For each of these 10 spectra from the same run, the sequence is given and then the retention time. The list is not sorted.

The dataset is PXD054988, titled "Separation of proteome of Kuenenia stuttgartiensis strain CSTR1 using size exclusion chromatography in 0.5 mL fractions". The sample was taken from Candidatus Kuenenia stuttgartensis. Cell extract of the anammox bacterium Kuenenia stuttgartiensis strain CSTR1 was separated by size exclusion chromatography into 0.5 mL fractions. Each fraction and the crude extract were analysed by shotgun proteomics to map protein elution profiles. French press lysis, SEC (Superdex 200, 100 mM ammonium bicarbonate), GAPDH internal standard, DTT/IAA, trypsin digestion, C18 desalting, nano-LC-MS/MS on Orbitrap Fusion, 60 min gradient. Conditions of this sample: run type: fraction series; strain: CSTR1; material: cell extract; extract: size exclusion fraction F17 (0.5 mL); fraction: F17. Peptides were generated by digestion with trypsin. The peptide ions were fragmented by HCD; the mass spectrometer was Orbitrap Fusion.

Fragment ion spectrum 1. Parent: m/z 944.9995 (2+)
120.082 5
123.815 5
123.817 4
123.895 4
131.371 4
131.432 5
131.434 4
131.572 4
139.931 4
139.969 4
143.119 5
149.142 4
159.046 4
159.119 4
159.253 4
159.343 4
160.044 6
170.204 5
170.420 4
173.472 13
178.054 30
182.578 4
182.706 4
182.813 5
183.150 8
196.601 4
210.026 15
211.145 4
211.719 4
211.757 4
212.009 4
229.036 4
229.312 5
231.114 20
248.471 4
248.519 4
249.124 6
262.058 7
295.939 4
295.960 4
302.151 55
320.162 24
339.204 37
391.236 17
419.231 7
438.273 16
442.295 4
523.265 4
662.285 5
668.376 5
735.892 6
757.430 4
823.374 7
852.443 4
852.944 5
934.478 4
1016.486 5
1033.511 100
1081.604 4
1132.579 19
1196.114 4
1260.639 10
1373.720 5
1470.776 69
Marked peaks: 120.08 is imm. F; 183.15 is int(PI-28); 211.15 is int(PI); 231.11 is b2-18; 249.12 is b2; 302.15 is b3-18; 320.16 is b3; 339.20 is int(PIQ); 391.24 is a4; 419.23 is b4; 438.27 is int(VPIQ); 523.27 is y4; 735.89 is y13(2+); 757.43 is b7; 823.37 is y7; 1016.49 is y9-17; 1033.51 is y9; 1132.58 is y10; 1260.64 is y11; 1373.72 is y12; 1470.78 is y13
Candidate peptides:
  FTAVPIQVPIGNESNFR, almost certain, 99%
Eluted at 28.6 min

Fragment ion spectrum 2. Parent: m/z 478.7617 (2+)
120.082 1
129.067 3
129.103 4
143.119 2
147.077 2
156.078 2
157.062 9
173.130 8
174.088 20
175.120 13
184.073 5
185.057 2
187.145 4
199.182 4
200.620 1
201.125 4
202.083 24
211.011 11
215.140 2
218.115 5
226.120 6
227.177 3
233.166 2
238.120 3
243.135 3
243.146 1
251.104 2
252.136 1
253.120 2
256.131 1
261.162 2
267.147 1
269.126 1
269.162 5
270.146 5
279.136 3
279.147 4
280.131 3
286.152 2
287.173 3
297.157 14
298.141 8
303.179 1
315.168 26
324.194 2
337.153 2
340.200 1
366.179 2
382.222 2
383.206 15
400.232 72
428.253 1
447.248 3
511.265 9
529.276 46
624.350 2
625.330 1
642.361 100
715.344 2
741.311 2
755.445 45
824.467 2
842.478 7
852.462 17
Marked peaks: 173.13 is int(SL-28); 174.09 is a2; 175.12 is y1; 184.07 is b2-18; 185.06 is b2-17; 199.18 is int(LL-28); 201.13 is int(SL); 202.08 is b2; 215.14 is int(LE-28); 226.12 is int(PQ); 227.18 is int(LL); 243.14 is int(LE); 286.15 is y2-17; 287.17 is a3; 297.16 is b3-18; 298.14 is b3-17; 303.18 is y2; 315.17 is b3; 382.22 is y3-18; 383.21 is y3-17; 400.23 is y3; 428.25 is b4; 511.27 is y4-18; 529.28 is y4; 624.35 is y5-18; 625.33 is y5-17; 642.36 is y5; 755.45 is y6; 824.47 is y7-18; 842.48 is y7
Candidate peptides:
  NSLLEPQR, almost certain, 99%
Eluted at 17.1 min

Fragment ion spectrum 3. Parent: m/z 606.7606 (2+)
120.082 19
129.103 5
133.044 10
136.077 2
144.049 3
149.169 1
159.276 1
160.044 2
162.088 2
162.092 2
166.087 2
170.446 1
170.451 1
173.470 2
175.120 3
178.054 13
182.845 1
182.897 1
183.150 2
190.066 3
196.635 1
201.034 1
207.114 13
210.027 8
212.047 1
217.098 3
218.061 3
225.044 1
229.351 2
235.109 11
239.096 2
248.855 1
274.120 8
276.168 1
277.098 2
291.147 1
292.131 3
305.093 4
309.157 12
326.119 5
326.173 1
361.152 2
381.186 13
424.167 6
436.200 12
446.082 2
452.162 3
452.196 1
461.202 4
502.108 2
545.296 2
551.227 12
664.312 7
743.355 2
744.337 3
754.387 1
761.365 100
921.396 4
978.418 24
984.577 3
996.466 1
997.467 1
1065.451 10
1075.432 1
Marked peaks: 120.08 is imm. F; 133.04 is imm. C(cam); 175.12 is y1; 190.07 is int(GC[Carbamidomethyl]-28); 207.11 is a2; 217.10 is b2-18; 218.06 is int(GC[Carbamidomethyl]); 235.11 is b2; 274.12 is b3-18; 276.17 is y2; 292.13 is b3; 305.09 is int(SGC[Carbamidomethyl]); 326.17 is int(PID); 381.19 is y6(2+); 424.17 is a4; 436.20 is y3; 452.16 is b4; 452.20 is y7-18(2+); 461.20 is y7(2+); 551.23 is y4; 664.31 is y5; 743.36 is y6-18; 744.34 is y6-17; 761.37 is y6; 921.40 is y7; 978.42 is y8; 1065.45 is y9
Candidate peptides:
  FSGC[Carbamidomethyl]PIDC[Carbamidomethyl]TR, almost certain, 99%
Eluted at 17.6 min

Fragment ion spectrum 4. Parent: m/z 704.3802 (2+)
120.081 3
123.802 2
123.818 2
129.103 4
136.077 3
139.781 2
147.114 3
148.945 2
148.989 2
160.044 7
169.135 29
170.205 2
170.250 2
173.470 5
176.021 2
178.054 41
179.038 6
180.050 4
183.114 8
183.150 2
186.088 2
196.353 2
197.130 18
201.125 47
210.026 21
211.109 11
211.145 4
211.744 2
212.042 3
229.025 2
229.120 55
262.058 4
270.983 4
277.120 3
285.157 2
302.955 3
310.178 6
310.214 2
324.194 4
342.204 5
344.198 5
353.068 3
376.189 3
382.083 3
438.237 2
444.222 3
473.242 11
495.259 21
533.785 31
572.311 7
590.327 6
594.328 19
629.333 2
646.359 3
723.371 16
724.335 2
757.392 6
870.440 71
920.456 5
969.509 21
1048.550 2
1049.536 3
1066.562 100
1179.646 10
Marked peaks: 120.08 is imm. F; 129.10 is y1-18; 136.08 is imm. Y; 147.11 is y1; 169.14 is int(PV-28); 183.15 is int(LP-28); 186.09 is int(GQ); 197.13 is int(PV); 201.13 is a2; 211.11 is b2-18; 211.15 is int(LP); 229.12 is b2; 277.12 is int(FE); 285.16 is int(VGQ); 310.18 is y2; 310.21 is int(VLP); 324.19 is b3-18; 342.20 is b3; 344.20 is int(PVF); 376.19 is int(VFE); 438.24 is y3; 473.24 is int(PVFE); 495.26 is y4; 533.79 is y9(2+); 572.31 is int(PVFEV); 590.33 is y10(2+); 594.33 is y5; 629.33 is int(PVFEVG); 723.37 is y6; 870.44 is y7; 969.51 is y8; 1048.55 is y9-18; 1049.54 is y9-17; 1066.56 is y9; 1179.65 is y10
Candidate peptides:
  EVLPVFEVGQYK, almost certain, 99%
Eluted at 28.5 min

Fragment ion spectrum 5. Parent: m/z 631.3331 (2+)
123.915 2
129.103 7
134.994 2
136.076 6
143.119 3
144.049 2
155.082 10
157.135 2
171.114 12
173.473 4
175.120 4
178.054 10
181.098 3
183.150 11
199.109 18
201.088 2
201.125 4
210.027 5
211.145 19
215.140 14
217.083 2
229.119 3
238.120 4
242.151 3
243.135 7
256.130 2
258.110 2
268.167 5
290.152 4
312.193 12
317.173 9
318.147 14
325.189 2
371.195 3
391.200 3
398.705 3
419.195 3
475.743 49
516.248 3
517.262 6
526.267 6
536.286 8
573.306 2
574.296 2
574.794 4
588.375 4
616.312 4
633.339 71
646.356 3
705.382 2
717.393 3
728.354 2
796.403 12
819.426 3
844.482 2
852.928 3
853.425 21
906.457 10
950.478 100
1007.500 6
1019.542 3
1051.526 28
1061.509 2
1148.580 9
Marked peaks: 136.08 is imm. Y; 155.08 is int(PG); 171.11 is int(PT-28); 175.12 is y1; 181.10 is int(PT-18); 183.15 is a2; 199.11 is int(PT); 211.15 is b2; 238.12 is int(TPG-18); 256.13 is int(TPG); 312.19 is b3; 317.17 is y5(2+); 318.15 is int(PGY); 398.71 is y6(2+); 419.20 is int(TPGY); 475.74 is y8(2+); 516.25 is int(PTPGY); 517.26 is y9-18(2+); 526.27 is y9(2+); 536.29 is y4; 574.79 is y10(2+); 616.31 is y5-17; 633.34 is y5; 796.40 is y6; 853.43 is y7; 950.48 is y8; 1051.53 is y9; 1148.58 is y10
Candidate peptides:
  IPTPGYPPYTR, almost certain, 99%
Eluted at 21.4 min

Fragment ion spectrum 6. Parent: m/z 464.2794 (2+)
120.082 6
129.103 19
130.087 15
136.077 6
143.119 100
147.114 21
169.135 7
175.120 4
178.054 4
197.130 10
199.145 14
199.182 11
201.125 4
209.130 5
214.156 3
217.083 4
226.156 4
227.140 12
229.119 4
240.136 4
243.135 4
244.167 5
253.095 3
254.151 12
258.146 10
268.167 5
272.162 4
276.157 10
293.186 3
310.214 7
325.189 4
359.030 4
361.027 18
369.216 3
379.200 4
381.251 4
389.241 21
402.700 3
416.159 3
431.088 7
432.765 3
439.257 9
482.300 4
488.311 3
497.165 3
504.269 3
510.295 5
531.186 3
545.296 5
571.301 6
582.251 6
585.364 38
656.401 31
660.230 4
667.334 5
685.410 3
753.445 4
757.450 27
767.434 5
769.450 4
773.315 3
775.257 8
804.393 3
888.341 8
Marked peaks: 129.10 is y1-18; 130.09 is y1-17; 143.12 is a1; 147.11 is y1; 169.14 is int(PV-28); 197.13 is int(PV); 243.14 is int(LE); 244.17 is a2; 254.15 is b2-18; 258.15 is y2-18; 268.17 is int(APV); 272.16 is b2; 276.16 is y2; 293.19 is y5(2+); 310.21 is int(PVL); 325.19 is b3-18; 369.22 is int(TAPV); 381.25 is int(APVL); 389.24 is y3; 439.26 is int(PVLE); 488.31 is y4; 585.36 is y5; 656.40 is y6; 757.45 is y7
Candidate peptides:
  [Carbamidomethyl]-LTAPVLEK, highly likely, 85%
Eluted at 19.3 min

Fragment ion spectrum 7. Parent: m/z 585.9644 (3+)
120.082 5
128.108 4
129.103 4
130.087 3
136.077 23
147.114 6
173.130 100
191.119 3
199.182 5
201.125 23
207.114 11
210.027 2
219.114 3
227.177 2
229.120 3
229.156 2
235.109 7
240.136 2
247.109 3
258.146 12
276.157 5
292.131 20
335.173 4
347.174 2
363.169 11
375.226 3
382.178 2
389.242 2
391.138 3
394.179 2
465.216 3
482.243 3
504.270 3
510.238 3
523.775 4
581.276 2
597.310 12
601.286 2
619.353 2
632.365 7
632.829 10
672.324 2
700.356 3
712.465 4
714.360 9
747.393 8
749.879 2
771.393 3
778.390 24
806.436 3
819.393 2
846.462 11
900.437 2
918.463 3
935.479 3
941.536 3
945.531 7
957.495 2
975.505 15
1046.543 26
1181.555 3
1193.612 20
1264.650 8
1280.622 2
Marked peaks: 120.08 is imm. F; 129.10 is y1-18; 130.09 is y1-17; 136.08 is imm. Y; 147.11 is y1; 173.13 is a2; 191.12 is int(AF-28); 201.13 is b2; 207.11 is int(AY-28); 219.11 is int(AF); 229.12 is int(EV); 235.11 is int(AY); 240.14 is b3-18; 258.15 is b3; 276.16 is y2; 292.13 is int(GAY); 363.17 is int(GAYA); 375.23 is y3; 382.18 is int(YAF); 504.27 is y4; 523.78 is y9(2+); 597.31 is y10(2+); 632.37 is y5; 632.83 is y11(2+); 714.36 is y12(2+); 747.39 is y6; 749.88 is y13(2+); 778.39 is y14(2+); 846.46 is y7; 957.50 is y8-18; 975.51 is y8; 1046.54 is y9; 1193.61 is y10; 1264.65 is y11
Candidate peptides:
  SIGAYAFAEVDKEVEK, almost certain, 99%
Eluted at 25.6 min

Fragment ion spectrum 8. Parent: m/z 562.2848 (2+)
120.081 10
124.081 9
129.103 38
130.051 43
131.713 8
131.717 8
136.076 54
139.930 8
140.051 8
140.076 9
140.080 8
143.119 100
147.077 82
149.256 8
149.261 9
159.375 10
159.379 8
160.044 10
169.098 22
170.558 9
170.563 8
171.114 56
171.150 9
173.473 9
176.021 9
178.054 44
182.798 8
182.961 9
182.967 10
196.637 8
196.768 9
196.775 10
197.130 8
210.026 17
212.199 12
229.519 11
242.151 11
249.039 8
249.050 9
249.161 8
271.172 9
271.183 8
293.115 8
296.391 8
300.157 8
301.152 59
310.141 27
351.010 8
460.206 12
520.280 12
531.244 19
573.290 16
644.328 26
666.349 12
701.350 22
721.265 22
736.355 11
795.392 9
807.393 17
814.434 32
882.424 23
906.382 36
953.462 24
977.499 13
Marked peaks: 130.05 is y1-17; 136.08 is imm. Y; 143.12 is a2; 147.08 is y1; 171.11 is b2; 242.15 is b3; 293.12 is y2-17; 310.14 is y2; 460.21 is int(SEKD); 520.28 is int(KDIY); 666.35 is y5; 701.35 is b7; 795.39 is y6; 814.43 is b8; 882.42 is y7; 953.46 is y8; 977.50 is b9
Candidate peptides:
  GLASEKDIYQ, almost certain, 99%
Eluted at 18.3 min

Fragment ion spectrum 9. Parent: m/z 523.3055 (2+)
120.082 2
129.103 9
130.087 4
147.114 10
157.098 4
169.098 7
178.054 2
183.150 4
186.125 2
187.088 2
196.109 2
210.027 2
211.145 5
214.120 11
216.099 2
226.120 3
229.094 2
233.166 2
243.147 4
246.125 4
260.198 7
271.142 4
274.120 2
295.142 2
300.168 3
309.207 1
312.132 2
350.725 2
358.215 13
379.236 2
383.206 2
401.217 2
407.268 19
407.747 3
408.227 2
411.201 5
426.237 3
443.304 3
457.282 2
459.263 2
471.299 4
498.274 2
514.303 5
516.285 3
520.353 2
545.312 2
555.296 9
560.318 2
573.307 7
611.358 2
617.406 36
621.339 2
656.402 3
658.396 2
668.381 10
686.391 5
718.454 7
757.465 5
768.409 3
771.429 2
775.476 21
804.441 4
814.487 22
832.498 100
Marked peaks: 120.08 is imm. F; 129.10 is y1-18; 130.09 is y1-17; 147.11 is y1; 157.10 is int(GV); 183.15 is int(PI-28); 186.13 is a3; 196.11 is b3-18; 211.15 is int(PI); 214.12 is b3; 216.10 is int(GGT); 243.15 is a4; 260.20 is y2; 271.14 is b4; 309.21 is y5(2+); 350.73 is y6-18(2+); 358.22 is int(PIF); 379.24 is y7-18(2+); 407.27 is y3; 407.75 is y8-18(2+); 411.20 is b6-18; 457.28 is y9-18(2+); 459.26 is int(TPIF); 471.30 is int(PIFI); 514.30 is parent-18(2+); 520.35 is y4; 617.41 is y5; 621.34 is b8-18; 718.45 is y6; 757.47 is y7-18; 768.41 is b9-18; 775.48 is y7; 814.49 is y8-18; 832.50 is y8
Candidate peptides:
  GGVGGTPIFIK, almost certain, 99%
Eluted at 22.8 min

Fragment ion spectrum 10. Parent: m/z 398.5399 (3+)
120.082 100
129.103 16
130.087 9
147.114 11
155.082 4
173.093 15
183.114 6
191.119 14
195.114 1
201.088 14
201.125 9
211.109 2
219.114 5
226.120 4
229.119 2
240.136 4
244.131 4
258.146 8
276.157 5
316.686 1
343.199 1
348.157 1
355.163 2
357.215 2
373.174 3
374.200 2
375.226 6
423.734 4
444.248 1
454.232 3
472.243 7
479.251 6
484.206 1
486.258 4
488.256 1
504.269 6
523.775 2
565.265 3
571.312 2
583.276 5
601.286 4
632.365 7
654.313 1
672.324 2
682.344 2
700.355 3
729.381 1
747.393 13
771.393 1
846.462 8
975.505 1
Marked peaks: 120.08 is imm. F; 129.10 is y1-18; 130.09 is y1-17; 147.11 is y1; 173.09 is int(AE-28); 191.12 is a2; 201.09 is int(AE); 201.13 is int(EV-28); 211.11 is int(EV-18); 219.11 is b2; 229.12 is int(EV); 244.13 is int(DK); 258.15 is y2-18; 276.16 is y2; 316.69 is y5(2+); 343.20 is int(VDK); 348.16 is b3; 355.16 is int(DKE-18); 357.22 is y3-18; 373.17 is int(DKE); 374.20 is y6(2+); 375.23 is y3; 423.73 is y7(2+); 472.24 is int(EVDK); 479.25 is y8-18(2+); 486.26 is y4-18; 488.26 is y8(2+); 504.27 is y4; 523.78 is y9(2+); 632.37 is y5; 729.38 is y6-18; 747.39 is y6; 846.46 is y7; 975.51 is y8
Candidate peptides:
  FAEVDKEVEK, almost certain, 99%
Eluted at 15.4 min